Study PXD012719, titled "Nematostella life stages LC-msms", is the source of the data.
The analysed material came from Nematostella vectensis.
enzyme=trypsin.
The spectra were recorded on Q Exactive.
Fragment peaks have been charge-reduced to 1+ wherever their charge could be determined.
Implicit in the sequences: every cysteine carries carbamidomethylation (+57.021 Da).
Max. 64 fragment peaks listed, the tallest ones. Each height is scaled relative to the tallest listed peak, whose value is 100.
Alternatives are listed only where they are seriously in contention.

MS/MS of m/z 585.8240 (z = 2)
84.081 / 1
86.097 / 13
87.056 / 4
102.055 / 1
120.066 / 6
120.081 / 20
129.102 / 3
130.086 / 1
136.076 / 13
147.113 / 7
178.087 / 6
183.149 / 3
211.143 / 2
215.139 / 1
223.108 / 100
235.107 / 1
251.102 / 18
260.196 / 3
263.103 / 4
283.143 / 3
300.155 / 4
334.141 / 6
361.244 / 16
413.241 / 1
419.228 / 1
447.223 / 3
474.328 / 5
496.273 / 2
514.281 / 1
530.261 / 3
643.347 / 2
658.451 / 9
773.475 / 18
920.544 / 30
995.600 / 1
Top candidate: SYFDALITLK - 0.99
Modifications: none
Monoisotopic mass: 1169.6332 Da
Error: +0.2 ppm
Share of listed intensity explained: 88%
Bonds covered: 7 of 9
Source protein: Gelsolin-like domain-containing protein (NEMVEDRAFT_v1g98719, A7RZ87)
Precursor neutral mass: 1169.633 Da
Assignments:
ion	m/z
K-17 immonium	84.081
L/I immonium	86.097
F immonium	120.081
y1-18	129.102
y1-17	130.086
Y immonium	136.076
y1	147.113
IT internal	215.139
a2	223.108
FD-28 internal	235.107
b2	251.102
y2	260.196
FD internal	263.103
DAL internal	300.155
FDA internal	334.141
y3	361.244
DALI internal	413.241
FDAL internal	447.223
y4	474.328
y6	658.451
y7	773.475
y8	920.544